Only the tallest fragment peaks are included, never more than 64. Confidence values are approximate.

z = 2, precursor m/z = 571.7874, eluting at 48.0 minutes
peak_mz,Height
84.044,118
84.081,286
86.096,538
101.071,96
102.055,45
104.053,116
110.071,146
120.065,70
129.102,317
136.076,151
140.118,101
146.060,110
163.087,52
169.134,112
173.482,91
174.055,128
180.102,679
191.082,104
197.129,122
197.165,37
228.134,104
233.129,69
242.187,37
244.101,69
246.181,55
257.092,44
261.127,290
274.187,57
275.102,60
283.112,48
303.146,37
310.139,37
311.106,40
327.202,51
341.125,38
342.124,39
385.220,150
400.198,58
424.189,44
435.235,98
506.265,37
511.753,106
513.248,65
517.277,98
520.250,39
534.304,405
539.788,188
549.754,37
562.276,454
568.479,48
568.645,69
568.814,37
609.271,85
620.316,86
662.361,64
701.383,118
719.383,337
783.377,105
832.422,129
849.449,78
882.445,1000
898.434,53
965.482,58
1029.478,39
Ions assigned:
274.187,y(2)+
534.304,y(4)+
662.361,y(5)+
719.383,y(6)+
882.445,y(7)+
1029.478,y(8)+
261.127,b(2)+
424.189,b(3)+
609.271,b(5)+
513.248,b(8)++
517.277,y(4)-NH3+
965.482,y(8)-CH4SO+
197.129,b(2)-CH4SO+
233.129,a(2)+
539.788,p-CH4SO++
84.044,Imm-Q-NH3
86.096,Imm-L/I
101.071,Imm-Q
104.053,Imm-M
136.076,Imm-Y
Candidate: LM(ox)YGQPYRV - 99%
Molecular formula: C52H79N13O14S | Explained intensity: 46% | Bonds covered: 7 of 8 | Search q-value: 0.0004 | Taxon: Homo sapiens | Stretches of unproven order: P6-Y7

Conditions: This one is from Homo sapiens. Recorded for this sample: run type: fraction series; strain: SK-N-MC expressing HLA-A*02:01; material: cells; health: Ewing sarcoma; treatment: interferon gamma; dose: 100 IU/mL; time: 24 h; extract: HLA class I peptides (bb7.2 immunoprecipitation); fraction: 8. The spectra come from peptides that were not subjected to protease digestion. Tandem mass spectra were obtained on Orbitrap Fusion by means of HCD fragmentation.